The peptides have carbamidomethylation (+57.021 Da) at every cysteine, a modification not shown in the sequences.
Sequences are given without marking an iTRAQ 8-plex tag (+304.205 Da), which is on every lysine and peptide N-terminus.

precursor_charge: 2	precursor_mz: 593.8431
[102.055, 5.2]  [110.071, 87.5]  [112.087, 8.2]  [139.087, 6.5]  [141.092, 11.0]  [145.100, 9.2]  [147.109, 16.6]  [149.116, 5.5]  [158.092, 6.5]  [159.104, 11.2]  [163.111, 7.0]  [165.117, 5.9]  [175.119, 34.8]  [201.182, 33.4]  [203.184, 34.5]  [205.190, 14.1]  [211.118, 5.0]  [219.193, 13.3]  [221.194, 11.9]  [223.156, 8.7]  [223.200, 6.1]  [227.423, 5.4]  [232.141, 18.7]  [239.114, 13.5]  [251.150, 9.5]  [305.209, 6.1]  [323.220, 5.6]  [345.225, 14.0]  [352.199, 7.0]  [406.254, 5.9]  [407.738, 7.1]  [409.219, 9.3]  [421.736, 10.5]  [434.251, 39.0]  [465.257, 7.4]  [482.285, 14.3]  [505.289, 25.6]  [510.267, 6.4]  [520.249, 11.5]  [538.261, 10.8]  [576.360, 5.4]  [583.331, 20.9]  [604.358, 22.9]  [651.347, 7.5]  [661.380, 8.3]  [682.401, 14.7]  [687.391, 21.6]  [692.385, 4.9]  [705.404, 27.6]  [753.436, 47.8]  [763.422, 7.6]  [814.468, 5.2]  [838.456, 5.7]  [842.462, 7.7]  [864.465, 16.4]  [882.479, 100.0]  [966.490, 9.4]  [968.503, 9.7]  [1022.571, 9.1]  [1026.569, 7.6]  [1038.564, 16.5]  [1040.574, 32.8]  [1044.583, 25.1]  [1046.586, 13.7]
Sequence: EAVTHIGR
Probability: 99%
Formula: C44[13C]7H87N16[15N]O15 | Theoretical neutral mass: 1185.6773 Da | Error: -4.7 ppm | Bonds covered: 7 of 7 | From protein: Eukaryotic translation initiation factor 4E (EIF4E, A0A452E0G5) | Taxon: Capra hircus | Measured neutral mass: 1185.672 Da | Stretches of unproven order: none
Fragment annotation:
[102.055, 5.2] [E immonium]  [110.071, 87.5] [H immonium]  [112.087, 8.2] [R-17 immonium]  [139.087, 6.5] [n/a]  [141.092, 11.0] [n/a]  [145.100, 9.2] [n/a]  [147.109, 16.6] [n/a]  [149.116, 5.5] [n/a]  [158.092, 6.5] [y1-17]  [159.104, 11.2] [n/a]  [163.111, 7.0] [n/a]  [165.117, 5.9] [n/a]  [175.119, 34.8] [y1]  [201.182, 33.4] [n/a]  [203.184, 34.5] [n/a]  [205.190, 14.1] [n/a]  [211.118, 5.0] [int(TH-28)]  [219.193, 13.3] [n/a]  [221.194, 11.9] [n/a]  [223.156, 8.7] [int(HI-28)]  [223.200, 6.1] [n/a]  [227.423, 5.4] [n/a]  [232.141, 18.7] [y2]  [239.114, 13.5] [int(TH)]  [251.150, 9.5] [int(HI)]  [305.209, 6.1] [n/a]  [323.220, 5.6] [n/a]  [345.225, 14.0] [y3]  [352.199, 7.0] [int(THI)]  [406.254, 5.9] [a1]  [407.738, 7.1] [n/a]  [409.219, 9.3] [int(AVTH)]  [421.736, 10.5] [b5(2+)]  [434.251, 39.0] [b1]  [465.257, 7.4] [y4-17]  [482.285, 14.3] [y4]  [505.289, 25.6] [b2]  [510.267, 6.4] [n/a]  [520.249, 11.5] [n/a]  [538.261, 10.8] [n/a]  [576.360, 5.4] [a3]  [583.331, 20.9] [y5]  [604.358, 22.9] [b3]  [651.347, 7.5] [n/a]  [661.380, 8.3] [n/a]  [682.401, 14.7] [y6]  [687.391, 21.6] [b4-18]  [692.385, 4.9] [n/a]  [705.404, 27.6] [b4]  [753.436, 47.8] [y7]  [763.422, 7.6] [n/a]  [814.468, 5.2] [a5]  [838.456, 5.7] [n/a]  [842.462, 7.7] [b5]  [864.465, 16.4] [n/a]  [882.479, 100.0] [n/a]  [966.490, 9.4] [n/a]  [968.503, 9.7] [n/a]  [1022.571, 9.1] [n/a]  [1026.569, 7.6] [n/a]  [1038.564, 16.5] [n/a]  [1040.574, 32.8] [n/a]  [1044.583, 25.1] [n/a]  [1046.586, 13.7] [n/a]

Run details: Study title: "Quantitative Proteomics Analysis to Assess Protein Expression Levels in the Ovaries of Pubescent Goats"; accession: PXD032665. This sample is of Capra hircus origin. Recorded for this sample: strain: Anhui white goat; material: ovary; itraq mix: prepubertal and pubertal ovaries. Digestion: trypsin. Spectrometer: Q Exactive HF.